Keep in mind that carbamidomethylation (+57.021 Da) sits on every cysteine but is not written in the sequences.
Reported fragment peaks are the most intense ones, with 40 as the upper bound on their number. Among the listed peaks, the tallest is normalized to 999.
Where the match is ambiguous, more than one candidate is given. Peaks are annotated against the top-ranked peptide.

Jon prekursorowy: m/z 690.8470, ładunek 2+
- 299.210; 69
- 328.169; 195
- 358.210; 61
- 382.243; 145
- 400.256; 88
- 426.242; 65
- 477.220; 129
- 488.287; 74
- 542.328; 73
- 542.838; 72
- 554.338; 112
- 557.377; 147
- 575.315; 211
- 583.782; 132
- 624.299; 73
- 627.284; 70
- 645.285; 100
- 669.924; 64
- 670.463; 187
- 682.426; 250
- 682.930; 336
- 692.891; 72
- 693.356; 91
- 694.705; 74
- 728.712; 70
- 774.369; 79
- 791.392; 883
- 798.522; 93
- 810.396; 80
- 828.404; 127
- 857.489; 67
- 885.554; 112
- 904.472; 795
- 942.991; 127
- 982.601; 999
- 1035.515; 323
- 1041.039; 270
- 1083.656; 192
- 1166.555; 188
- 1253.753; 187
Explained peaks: y4 488.287, y5 575.315, y7 791.392, y8 904.472, y9 1035.515, y10 1166.555, y10++ 583.782, b4 477.220, y7-NH3 774.369, b3-H2O 328.169
Assignment: LTMMLTDSNNIK
Chance of being right: 99%
Modifications: none | Formula: C57H101N15O20S2 | Monoisotopic mass: 1379.6789 Da | Error: +0.4 ppm | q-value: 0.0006 | Observed mass: 1379.679 Da | Order taken from the database: L1-T2, T6-D7, N9-K12

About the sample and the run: organism=Adineta vaga. Conditions of this sample: material: whole animal soluble protein extract. Enzyme used for proteolysis: trypsin. Note that the instrument was timsTOF Pro.